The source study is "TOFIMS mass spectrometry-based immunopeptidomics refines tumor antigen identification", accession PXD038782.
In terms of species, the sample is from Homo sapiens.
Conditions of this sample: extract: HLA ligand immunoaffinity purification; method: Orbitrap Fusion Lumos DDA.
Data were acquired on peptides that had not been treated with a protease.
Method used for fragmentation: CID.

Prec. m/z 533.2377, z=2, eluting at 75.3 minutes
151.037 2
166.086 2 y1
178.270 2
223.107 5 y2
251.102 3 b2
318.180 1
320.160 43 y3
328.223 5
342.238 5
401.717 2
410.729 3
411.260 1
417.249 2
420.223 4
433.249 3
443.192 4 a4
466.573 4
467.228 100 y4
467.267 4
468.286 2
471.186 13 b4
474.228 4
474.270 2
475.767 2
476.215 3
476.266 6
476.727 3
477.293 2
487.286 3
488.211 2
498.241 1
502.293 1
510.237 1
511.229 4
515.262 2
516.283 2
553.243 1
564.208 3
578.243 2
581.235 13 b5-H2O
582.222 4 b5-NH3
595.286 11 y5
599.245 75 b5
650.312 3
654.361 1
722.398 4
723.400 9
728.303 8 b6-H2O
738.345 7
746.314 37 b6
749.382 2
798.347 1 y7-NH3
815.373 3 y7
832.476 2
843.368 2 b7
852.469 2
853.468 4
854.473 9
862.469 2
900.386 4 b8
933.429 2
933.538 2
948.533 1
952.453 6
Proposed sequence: SYGYQFPGF
Probability correct: 99%
Modifications: none; Formula: C53H64N10O14; Calculated mass: 1064.4603 Da; Error: +0.5 ppm; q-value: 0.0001; Organism: Homo sapiens